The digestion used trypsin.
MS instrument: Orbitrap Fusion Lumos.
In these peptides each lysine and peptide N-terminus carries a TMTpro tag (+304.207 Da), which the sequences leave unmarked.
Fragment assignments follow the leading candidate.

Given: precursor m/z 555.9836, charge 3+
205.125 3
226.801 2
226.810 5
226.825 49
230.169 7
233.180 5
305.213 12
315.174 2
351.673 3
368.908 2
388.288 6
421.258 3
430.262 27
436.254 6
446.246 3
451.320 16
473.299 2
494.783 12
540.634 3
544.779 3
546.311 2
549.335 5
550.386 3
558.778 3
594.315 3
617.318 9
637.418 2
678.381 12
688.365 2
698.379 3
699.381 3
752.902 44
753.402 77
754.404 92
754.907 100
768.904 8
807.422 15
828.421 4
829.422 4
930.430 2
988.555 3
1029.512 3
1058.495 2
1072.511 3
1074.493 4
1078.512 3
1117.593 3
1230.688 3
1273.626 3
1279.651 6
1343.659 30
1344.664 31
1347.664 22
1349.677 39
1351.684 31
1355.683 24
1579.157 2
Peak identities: nothing assigned
Ranking: unknown